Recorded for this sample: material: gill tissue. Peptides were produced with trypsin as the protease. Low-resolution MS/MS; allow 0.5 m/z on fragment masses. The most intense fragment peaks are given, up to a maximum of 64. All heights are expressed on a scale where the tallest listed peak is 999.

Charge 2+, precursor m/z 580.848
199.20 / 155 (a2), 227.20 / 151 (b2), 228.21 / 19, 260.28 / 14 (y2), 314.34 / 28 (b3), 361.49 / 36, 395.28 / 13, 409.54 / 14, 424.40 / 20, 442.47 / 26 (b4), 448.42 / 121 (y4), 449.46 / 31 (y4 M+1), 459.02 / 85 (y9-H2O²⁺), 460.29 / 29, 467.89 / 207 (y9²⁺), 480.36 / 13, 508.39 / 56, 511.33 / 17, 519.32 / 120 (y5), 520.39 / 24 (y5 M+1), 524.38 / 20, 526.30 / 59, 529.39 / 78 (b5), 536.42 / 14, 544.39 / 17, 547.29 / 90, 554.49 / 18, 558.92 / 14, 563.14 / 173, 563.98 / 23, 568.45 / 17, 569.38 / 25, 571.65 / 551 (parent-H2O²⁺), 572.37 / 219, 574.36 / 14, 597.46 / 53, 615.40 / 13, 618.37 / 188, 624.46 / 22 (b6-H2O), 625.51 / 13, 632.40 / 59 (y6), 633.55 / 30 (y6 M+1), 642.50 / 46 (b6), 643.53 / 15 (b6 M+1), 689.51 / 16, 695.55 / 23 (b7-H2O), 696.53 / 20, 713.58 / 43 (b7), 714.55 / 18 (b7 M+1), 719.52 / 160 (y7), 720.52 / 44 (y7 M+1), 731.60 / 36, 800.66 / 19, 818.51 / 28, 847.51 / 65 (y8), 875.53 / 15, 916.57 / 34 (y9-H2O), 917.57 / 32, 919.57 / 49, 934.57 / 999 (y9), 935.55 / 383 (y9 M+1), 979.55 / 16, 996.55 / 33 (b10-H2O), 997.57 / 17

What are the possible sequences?
#1 LISQSLASTIK 99%

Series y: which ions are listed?
y2, y4, y5, y6, y7, y8 and y9.